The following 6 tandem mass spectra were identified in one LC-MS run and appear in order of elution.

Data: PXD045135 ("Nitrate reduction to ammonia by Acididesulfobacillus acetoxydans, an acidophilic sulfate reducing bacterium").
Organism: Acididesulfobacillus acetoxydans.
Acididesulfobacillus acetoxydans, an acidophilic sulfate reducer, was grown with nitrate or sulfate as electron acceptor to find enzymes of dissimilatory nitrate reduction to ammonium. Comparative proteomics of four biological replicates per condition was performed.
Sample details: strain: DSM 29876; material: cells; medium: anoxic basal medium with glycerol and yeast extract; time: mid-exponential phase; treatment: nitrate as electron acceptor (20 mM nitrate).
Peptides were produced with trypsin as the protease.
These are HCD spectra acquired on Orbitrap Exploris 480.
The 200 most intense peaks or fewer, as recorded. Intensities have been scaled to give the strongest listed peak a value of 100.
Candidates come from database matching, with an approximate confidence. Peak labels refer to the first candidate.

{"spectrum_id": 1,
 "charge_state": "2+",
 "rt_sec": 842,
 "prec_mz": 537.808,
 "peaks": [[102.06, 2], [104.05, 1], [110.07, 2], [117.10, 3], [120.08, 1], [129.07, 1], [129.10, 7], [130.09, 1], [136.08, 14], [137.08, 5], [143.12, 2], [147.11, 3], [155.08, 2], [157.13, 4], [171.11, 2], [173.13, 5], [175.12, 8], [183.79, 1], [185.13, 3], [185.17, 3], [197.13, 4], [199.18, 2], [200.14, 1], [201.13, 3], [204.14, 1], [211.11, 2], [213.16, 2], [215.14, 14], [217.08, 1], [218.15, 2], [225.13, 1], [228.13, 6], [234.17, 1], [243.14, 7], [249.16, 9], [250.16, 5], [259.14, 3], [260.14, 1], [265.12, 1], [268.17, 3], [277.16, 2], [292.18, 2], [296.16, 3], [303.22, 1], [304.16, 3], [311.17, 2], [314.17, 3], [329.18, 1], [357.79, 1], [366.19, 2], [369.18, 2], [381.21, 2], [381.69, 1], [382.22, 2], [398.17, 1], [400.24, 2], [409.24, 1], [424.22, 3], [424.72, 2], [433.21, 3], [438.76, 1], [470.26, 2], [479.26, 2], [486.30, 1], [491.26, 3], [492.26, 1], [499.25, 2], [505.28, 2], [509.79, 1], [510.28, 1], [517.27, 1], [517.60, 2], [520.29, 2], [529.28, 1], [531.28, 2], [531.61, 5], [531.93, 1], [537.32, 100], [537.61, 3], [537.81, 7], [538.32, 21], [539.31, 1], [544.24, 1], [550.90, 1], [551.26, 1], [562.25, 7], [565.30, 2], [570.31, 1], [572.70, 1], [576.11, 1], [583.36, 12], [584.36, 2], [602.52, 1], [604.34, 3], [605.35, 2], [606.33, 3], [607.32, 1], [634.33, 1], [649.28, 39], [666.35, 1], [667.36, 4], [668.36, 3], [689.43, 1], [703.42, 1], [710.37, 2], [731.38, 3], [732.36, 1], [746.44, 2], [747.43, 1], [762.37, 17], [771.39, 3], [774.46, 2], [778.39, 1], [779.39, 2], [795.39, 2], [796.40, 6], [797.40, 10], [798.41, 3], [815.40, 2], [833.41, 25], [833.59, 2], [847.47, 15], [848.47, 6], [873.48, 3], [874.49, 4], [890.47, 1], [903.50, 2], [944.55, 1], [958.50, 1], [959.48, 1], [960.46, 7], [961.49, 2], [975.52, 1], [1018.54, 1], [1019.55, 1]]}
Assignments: 175.12 (y1 +R), 486.30 (y4 +PIT), 583.36 (y5 +P), 292.18 (y5++), 746.44 (y6 +Y), 847.47 (y7 +T), 975.52 (y8 +Q), 228.13 (b2 +VQ), 329.18 (b3 +T), 259.14 (y2-NH3), 958.50 (y8-NH3), 479.26 (y8-H2O++), 211.11 (b2-NH3), 311.17 (b3-H2O), 200.14 (a2), 529.28 (parent-NH3++), 136.08 (imm. Y), 584.36 (y5 isotope), 848.47 (y7 isotope)
Putative peptide: VQTYPPITR (highly likely, 95%)
Probable co-eluting peptide: ELALSEEER (2+), giving 243.14 (b2), 304.16 (y2), 314.17 (b3), 433.21 (y3), 562.25 (y4), 649.28 (y5), 762.37 (y6), 833.41 (y7)

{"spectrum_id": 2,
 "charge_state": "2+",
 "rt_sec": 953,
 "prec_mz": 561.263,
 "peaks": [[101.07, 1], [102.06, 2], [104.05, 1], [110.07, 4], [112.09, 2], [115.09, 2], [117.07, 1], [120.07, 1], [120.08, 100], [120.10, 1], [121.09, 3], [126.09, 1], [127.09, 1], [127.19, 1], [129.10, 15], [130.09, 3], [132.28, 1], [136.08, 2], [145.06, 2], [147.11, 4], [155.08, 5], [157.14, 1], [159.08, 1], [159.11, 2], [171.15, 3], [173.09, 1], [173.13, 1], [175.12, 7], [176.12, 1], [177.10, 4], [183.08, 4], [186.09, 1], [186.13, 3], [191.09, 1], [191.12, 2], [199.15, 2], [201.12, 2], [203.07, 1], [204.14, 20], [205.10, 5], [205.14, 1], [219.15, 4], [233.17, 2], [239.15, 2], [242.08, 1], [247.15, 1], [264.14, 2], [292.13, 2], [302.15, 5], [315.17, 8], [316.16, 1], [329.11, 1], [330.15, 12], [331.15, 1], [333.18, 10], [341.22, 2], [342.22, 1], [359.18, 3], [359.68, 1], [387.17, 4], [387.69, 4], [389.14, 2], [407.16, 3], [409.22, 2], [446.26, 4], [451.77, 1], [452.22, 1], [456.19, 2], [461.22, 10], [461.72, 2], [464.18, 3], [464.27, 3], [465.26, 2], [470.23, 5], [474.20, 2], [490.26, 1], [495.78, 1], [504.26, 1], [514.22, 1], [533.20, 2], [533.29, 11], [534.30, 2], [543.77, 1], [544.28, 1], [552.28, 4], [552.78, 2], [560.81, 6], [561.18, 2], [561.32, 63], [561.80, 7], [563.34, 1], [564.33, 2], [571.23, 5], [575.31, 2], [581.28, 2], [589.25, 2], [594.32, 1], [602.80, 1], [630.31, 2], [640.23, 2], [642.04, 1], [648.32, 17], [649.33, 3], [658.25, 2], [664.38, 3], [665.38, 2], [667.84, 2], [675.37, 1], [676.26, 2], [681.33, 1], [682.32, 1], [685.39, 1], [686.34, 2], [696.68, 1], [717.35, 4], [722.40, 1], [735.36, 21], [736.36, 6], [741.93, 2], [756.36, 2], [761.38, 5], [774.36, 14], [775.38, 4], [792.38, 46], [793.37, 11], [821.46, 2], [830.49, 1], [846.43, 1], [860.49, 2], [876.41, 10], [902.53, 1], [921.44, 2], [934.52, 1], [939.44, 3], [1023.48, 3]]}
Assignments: 147.11 (y1 +K), 446.26 (y4 +AID), 575.31 (y5 +E), 761.38 (y7 +EG), 676.26 (b6), 129.10 (y1-H2O), 130.09 (y1-NH3), 658.25 (b6-H2O), 205.10 (a2), 101.07 (imm. Q), 102.06 (imm. E), 104.05 (imm. M)
Putative peptide: TMQEGEAIDK (highly likely, 85%)

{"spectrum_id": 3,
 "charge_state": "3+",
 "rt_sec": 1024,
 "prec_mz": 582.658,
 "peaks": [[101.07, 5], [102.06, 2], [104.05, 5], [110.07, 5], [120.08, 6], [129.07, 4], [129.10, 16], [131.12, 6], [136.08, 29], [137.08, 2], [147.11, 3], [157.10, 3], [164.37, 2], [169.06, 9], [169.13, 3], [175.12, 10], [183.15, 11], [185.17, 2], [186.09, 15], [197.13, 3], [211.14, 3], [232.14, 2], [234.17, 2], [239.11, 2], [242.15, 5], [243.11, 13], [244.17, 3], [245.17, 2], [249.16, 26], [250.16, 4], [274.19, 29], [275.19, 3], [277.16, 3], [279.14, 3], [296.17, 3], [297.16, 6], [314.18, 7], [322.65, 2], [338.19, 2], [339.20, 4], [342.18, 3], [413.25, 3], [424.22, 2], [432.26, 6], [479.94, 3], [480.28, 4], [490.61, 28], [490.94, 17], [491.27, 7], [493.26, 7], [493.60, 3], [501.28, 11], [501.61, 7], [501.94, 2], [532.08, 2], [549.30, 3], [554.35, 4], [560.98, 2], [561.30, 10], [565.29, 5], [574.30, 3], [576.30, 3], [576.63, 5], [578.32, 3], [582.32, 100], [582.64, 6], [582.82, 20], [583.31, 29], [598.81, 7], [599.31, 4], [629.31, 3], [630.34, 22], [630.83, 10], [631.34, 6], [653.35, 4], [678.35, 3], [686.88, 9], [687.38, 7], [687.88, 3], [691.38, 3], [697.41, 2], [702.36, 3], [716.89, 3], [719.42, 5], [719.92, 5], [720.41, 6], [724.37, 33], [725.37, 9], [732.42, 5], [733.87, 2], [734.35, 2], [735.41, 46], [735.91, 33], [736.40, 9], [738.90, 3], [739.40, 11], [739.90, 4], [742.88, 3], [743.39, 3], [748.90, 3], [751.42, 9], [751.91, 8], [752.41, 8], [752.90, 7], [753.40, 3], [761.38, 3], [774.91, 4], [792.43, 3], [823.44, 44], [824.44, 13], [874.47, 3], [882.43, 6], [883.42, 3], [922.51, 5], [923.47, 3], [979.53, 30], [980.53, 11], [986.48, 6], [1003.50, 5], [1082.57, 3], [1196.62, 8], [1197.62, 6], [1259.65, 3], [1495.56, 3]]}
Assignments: 175.12 (y1 +R), 274.19 (y2 +V), 874.47 (y7), 1003.50 (y8 +E), 630.34 (y11++ +GAK), 686.88 (y12++ +I), 735.41 (y13++ +P), 490.61 (y13+++), 277.16 (b2 +YL), 986.48 (y8-NH3), 249.16 (a2), 102.06 (imm. E), 136.08 (imm. Y), 137.08 (imm. Y isotope), 250.16 (a2 isotope), 490.94 (y13+++ isotope), 491.27 (y13+++ 2nd isotope), 630.83 (y11++ isotope), 631.34 (y11++ 2nd isotope), 687.38 (y12++ isotope), 735.91 (y13++ isotope), 736.40 (y13++ 2nd isotope)
Putative peptide: YLPIGAKEDKEIDVR (almost certain, 99%)

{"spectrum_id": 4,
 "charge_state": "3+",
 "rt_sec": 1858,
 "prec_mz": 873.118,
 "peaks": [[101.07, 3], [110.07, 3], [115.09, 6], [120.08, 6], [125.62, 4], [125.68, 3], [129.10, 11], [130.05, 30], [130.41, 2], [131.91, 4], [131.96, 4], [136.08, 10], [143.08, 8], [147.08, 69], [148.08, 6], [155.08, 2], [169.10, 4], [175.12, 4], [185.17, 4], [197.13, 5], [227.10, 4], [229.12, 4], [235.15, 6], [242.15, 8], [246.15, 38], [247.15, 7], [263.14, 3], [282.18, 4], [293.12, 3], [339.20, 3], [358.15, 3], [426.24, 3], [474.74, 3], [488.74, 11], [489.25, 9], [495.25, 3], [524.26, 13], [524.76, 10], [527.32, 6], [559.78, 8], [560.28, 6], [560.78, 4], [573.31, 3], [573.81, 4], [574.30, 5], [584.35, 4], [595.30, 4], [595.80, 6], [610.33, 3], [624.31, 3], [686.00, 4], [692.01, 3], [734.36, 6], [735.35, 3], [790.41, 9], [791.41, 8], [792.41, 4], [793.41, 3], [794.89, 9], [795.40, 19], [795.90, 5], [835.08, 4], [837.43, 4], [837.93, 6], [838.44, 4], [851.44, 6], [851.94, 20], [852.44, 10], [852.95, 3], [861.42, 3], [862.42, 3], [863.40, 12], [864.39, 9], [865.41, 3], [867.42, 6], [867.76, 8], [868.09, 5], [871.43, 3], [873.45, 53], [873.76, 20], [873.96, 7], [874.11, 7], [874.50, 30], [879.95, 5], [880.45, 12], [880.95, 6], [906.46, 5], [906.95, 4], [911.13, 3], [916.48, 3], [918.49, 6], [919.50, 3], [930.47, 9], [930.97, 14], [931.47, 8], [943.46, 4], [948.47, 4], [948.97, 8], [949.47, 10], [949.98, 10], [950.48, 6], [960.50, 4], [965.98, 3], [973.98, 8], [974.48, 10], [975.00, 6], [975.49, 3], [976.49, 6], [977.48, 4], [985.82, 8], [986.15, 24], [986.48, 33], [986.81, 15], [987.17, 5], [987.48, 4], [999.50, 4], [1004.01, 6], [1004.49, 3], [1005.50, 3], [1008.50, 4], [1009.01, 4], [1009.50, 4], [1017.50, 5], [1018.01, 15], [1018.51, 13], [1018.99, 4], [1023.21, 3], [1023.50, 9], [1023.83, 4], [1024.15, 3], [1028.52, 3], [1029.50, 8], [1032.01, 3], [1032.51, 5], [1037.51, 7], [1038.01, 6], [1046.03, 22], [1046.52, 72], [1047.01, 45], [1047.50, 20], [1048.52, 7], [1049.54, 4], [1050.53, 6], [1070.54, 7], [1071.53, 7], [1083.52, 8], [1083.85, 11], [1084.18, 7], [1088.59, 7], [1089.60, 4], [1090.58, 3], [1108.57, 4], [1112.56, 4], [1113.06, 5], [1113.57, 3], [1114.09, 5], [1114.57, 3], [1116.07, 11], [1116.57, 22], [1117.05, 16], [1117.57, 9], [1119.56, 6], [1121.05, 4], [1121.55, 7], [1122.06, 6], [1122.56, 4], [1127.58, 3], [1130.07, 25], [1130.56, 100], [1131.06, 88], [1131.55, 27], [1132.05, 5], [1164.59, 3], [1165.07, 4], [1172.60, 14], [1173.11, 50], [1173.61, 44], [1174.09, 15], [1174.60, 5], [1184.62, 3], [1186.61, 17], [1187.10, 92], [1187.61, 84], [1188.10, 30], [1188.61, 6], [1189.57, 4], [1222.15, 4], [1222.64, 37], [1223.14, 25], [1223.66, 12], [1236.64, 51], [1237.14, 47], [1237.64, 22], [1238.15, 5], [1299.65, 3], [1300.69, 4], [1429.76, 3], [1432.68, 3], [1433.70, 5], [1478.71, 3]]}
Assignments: 147.08 (y1 +Q), 246.15 (y2 +V), 527.32 (y5 +PAL), 584.35 (y6 +G), 916.48 (y10), 1300.69 (y13 +DRL), 1116.07 (y23++), 734.36 (b6), 863.40 (b7 +E), 976.49 (b8 +L), 488.74 (b8++), 1047.50 (b9 +A), 524.26 (b9++), 559.78 (b10++ +A), 1189.57 (b11 +A), 595.30 (b11++), 1432.68 (b14 +GAD), 794.89 (b15++ +R), 851.44 (b16++ +L), 879.95 (b17++ +G), 930.47 (b18++ +T), 973.98 (b19++ +S), 1017.50 (b20++ +S), 1046.03 (b21++ +G), 1130.07 (b23++ +PA), 1186.61 (b24++ +L), 130.05 (y1-NH3), 229.12 (y2-NH3), 1029.50 (b9-H2O), 1299.65 (b13-H2O), 871.43 (b17-NH3++), 1008.50 (b20-H2O++), 1037.51 (b21-NH3++), 1121.05 (b23-H2O++), 1121.55 (b23-NH3++), 867.42 (parent-NH3+++), 282.18 (int(PAL)), 339.20 (int(GPAL)), 101.07 (imm. Q), 120.08 (imm. F), 148.08 (y1 isotope), 247.15 (y2 isotope), 489.25 (b8++ isotope), 524.76 (b9++ isotope), 560.28 (b10++ isotope), 560.78 (b10++ 2nd isotope), 595.80 (b11++ isotope), 867.76 (parent-NH3+++ isotope), 868.09 (parent-NH3+++ 2nd isotope), 930.97 (b18++ isotope), 931.47 (b18++ 2nd isotope), 974.48 (b19++ isotope), 977.48 (b8 isotope), 1038.01 (b21-NH3++ isotope), 1116.57 (y23++ isotope)
Putative peptide: TREFAEELAAAGADRLGTSSGPALVQ (almost certain, 99%)

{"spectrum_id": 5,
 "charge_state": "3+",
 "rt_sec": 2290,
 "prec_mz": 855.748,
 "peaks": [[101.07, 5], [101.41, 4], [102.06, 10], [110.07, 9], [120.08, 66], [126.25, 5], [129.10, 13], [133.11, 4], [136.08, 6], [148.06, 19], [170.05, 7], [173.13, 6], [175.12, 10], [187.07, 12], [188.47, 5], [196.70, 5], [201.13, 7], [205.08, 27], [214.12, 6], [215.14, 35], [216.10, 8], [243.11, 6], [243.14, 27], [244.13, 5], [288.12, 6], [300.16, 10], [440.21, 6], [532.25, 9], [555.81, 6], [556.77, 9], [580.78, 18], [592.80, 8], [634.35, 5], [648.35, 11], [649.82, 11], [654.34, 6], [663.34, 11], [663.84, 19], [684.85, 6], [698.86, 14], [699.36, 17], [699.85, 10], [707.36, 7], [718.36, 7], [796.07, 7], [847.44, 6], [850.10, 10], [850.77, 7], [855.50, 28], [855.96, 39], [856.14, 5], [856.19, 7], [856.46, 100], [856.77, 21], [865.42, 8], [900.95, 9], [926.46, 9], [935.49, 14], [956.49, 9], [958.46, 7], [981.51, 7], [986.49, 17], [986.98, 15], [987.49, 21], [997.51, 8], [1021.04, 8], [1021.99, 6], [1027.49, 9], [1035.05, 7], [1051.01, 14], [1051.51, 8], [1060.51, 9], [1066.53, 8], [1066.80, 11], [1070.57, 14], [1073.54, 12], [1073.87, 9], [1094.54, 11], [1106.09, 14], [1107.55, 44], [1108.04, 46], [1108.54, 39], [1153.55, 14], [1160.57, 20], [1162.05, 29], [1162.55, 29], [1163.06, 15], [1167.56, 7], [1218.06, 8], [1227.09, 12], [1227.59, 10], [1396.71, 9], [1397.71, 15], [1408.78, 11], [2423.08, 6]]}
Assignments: 148.06 (y1 +E), 205.08 (y2 +G), 1027.49 (y18++), 1162.05 (y21++ +GPD), 243.14 (b2 +IE), 300.16 (b3 +G), 986.49 (b17++), 1021.99 (b18++ +A), 1107.55 (b20++ +GN), 187.07 (y2-H2O), 1153.55 (y21-NH3++), 1218.06 (y22-NH3++), 215.14 (a2), 243.11 (int(AGN)), 101.07 (imm. Q), 102.06 (imm. E), 120.08 (imm. F), 1108.04 (b20++ isotope), 1108.54 (b20++ 2nd isotope), 1162.55 (y21++ isotope), 1163.06 (y21++ 2nd isotope)
Putative peptide: IEGPDEEETDKRLQALFAGNFGE (highly likely, 90%)

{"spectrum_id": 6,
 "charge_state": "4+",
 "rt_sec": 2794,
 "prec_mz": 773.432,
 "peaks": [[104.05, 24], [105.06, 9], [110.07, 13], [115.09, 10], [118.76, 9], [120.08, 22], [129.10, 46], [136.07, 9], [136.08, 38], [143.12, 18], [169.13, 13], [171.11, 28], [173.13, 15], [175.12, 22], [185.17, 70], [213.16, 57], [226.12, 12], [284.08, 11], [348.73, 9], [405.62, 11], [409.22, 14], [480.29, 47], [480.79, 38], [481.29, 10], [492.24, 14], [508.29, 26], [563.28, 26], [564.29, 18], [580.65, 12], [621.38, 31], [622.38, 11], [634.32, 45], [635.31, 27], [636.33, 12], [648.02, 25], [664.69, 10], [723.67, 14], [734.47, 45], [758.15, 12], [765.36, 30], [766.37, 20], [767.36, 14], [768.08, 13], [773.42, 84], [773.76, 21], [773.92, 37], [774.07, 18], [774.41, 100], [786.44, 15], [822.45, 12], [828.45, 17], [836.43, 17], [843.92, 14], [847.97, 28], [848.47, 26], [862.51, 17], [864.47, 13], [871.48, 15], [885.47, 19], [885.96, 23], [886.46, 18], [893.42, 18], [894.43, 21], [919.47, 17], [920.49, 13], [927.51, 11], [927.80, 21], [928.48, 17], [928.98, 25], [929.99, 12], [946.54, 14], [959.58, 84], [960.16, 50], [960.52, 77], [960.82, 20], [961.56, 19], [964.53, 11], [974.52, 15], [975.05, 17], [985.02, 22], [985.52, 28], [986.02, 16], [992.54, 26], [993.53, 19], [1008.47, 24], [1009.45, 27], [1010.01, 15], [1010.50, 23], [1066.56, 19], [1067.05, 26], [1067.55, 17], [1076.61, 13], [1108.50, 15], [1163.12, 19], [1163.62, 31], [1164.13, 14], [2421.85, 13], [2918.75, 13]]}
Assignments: 175.12 (y1 +R), 409.22 (y3 +YA), 508.29 (y4 +V), 621.38 (y5 +L), 734.47 (y6 +L), 862.51 (y7 +Q), 959.58 (y8 +P), 480.29 (y8++), 171.11 (b2 +AV), 828.45 (b14++), 928.48 (b16++ +AE), 985.02 (b17++ +I), 1066.56 (b18++ +Y), 919.47 (b16-H2O++), 143.12 (a2), 136.08 (imm. Y), 480.79 (y8++ isotope), 481.29 (y8++ 2nd isotope), 622.38 (y5 isotope), 928.98 (b16++ isotope), 985.52 (b17++ isotope), 986.02 (b17++ 2nd isotope), 1067.05 (b18++ isotope), 1067.55 (b18++ 2nd isotope)
Putative peptide: AVKSDWELERLKEAAEIYPQLLVYAR (highly likely, 90%)
Probable co-eluting peptide: IVVAYDKTGKPITTHDLEVDGAMAAWMR (4+), giving 213.16 (b2), 492.24 (y3), 634.32 (y5), 765.36 (y6), 893.42 (y8)